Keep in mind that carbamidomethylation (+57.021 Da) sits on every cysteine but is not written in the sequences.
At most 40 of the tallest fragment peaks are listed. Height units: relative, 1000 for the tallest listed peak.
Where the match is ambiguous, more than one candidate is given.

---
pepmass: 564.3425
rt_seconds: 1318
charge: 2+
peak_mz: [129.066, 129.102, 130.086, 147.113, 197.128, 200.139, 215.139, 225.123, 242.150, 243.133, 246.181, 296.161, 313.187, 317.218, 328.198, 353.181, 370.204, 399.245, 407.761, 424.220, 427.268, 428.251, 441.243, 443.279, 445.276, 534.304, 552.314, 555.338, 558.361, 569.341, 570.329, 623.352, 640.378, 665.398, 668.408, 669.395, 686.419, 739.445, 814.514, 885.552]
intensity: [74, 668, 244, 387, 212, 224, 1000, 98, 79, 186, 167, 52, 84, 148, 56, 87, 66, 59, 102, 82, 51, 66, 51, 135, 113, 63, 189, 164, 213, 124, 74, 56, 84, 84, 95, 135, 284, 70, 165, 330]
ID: EIAKQLQAVK
Confidence: 99%
Modified residues: none; Elemental formula: C50H90N14O15; Calculated mass: 1126.6710 Da; Precursor mass error: -0.5 ppm; Matched intensity: 85%; Cleavages seen: 8 of 9; Stretches of unproven order: E1-I2
Matched peaks: 129.102 -> y1-H2O; 130.086 -> y1-NH3; 147.113 -> y1; 200.139 -> int. AK; 215.139 -> a2; 225.123 -> b2-H2O; 242.150 -> int. QL; 243.133 -> b2; 246.181 -> y2; 296.161 -> b3-H2O; 313.187 -> int. LQA; 317.218 -> y3; 328.198 -> int. AKQ; 399.245 -> y7-NH3++; 407.761 -> y7++; 427.268 -> y4-H2O; 428.251 -> y4-NH3; 441.243 -> int. QLQA; 443.279 -> y8++; 445.276 -> y4; 552.314 -> b5-H2O; 555.338 -> precursor-H2O++; 558.361 -> y5; 570.329 -> b5; 665.398 -> b6-H2O; 669.395 -> y6-NH3; 686.419 -> y6; 814.514 -> y7; 885.552 -> y8

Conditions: Sample conditions: run type: standard. For these spectra the fragmentation method was HCD. These are synthetic peptides, not a digest.